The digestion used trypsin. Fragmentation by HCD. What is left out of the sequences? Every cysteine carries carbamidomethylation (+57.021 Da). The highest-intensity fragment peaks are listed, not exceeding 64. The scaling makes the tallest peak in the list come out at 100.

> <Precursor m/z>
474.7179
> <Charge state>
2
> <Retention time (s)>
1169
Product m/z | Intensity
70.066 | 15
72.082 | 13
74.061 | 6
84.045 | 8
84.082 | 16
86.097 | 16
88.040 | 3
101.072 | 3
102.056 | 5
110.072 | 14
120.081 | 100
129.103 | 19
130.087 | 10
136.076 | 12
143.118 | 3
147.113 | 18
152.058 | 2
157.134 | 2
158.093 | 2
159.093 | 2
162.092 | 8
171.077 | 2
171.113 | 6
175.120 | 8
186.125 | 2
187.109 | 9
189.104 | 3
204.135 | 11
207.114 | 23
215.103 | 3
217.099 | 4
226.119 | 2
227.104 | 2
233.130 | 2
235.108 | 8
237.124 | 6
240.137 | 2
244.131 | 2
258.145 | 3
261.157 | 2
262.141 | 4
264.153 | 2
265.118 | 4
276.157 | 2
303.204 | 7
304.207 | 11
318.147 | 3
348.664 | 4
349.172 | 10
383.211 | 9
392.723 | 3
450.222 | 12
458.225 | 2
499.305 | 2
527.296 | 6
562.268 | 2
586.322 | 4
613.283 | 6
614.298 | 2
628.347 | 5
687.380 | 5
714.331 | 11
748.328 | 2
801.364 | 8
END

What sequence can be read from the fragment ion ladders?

Precursor: m/z 474.7179; charge: 2+; neutral mass: 947.421 Da.

y series, C-terminal residue first, counted from water plus a proton (19.018):
y1 147.113: +128.095 = K
y2 262.141: +115.028 = D
y3 349.172: +87.031 = S
y4 450.222: +101.050 = T
y5 613.283: +163.061 = Y
y6 714.331: +101.048 = T
y7 801.364: +87.033 = S
From the last y ion to the whole peptide (MH+): 147.06 = F

matched_peptide = FSTYTSDK; calculated_mass = 947.424 Da.

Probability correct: 99%
Marked peaks:
* 120.08 = immonium F
* 207.11 = a2
* 129.10 = y1-H2O
* 147.11 = y1
* 84.08 = immonium K-NH3
* 136.08 = immonium Y
* 450.22 = y4
* 714.33 = y6
* 130.09 = y1-NH3
* 349.17 = y3
* 235.11 = b2
* 801.36 = y7
* 74.06 = immonium T
* 613.28 = y5
* 237.12 = int(TY-CO)
* 262.14 = y2
* 265.12 = int(TY)
* 217.10 = b2-H2O
* 348.66 = y6-H2O++
* 318.15 = b3-H2O
* 88.04 = immonium D
* 244.13 = y2-H2O